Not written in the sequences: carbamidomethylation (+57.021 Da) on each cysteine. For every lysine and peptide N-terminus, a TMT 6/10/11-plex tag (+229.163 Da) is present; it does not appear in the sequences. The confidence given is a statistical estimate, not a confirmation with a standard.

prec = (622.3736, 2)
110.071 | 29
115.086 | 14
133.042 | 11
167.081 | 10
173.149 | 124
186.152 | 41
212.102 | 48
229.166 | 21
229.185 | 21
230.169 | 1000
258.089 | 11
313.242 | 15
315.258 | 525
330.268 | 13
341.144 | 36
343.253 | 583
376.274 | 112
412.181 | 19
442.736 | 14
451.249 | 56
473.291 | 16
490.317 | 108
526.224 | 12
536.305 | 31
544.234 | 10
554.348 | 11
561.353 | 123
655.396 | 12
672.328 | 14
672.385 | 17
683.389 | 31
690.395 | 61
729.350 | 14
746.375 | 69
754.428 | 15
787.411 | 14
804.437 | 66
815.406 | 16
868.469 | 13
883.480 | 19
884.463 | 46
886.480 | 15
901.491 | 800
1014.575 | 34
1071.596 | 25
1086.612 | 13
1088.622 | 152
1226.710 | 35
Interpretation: IPNEANK [very strong]
PTMs: only the fixed ones
Elemental formula: C49[13C]8H96N12[15N]2O16
Calculated mass: 1242.7338 Da
Mass error: -0.9 ppm
Matched intensity: 84%
Protein: Vitellogenin (NEMVEDRAFT_v1g205229, A7S177)
Organism: Nematostella vectensis
Neutral mass: 1242.733 Da
Residues whose order the peaks leave open: none
Peak labels:
110.071 | 29 (?)
115.086 | 14 (?)
133.042 | 11 (?)
167.081 | 10 (?)
173.149 | 124 (?)
186.152 | 41 (?)
212.102 | 48 (PN internal)
229.166 | 21 (?)
229.185 | 21 (?)
230.169 | 1000 (whole tag)
258.089 | 11 (?)
313.242 | 15 (?)
315.258 | 525 (a1)
330.268 | 13 (?)
341.144 | 36 (PNE internal)
343.253 | 583 (b1)
376.274 | 112 (y1)
412.181 | 19 (PNEA internal)
442.736 | 14 (y6-17^2+)
451.249 | 56 (y6^2+)
473.291 | 16 (y2-17)
490.317 | 108 (y2)
526.224 | 12 (PNEAN internal)
536.305 | 31 (?)
544.234 | 10 (?)
554.348 | 11 (b3)
561.353 | 123 (y3)
655.396 | 12 (a4)
672.328 | 14 (?)
672.385 | 17 (y4-18)
683.389 | 31 (b4)
690.395 | 61 (y4)
729.350 | 14 (?)
746.375 | 69 (?)
754.428 | 15 (b5)
787.411 | 14 (y5-17)
804.437 | 66 (y5)
815.406 | 16 (?)
868.469 | 13 (b6)
883.480 | 19 (y6-18)
884.463 | 46 (y6-17)
886.480 | 15 (?)
901.491 | 800 (y6)
1014.575 | 34 (?)
1071.596 | 25 (?)
1086.612 | 13 (?)
1088.622 | 152 (?)
1226.710 | 35 (?)

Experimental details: Taxon: Nematostella vectensis. Experimental condition: material: decellularized mesoglea (extracellular matrix). Digestion protease: trypsin. The experiment used Q Exactive as its mass spectrometer.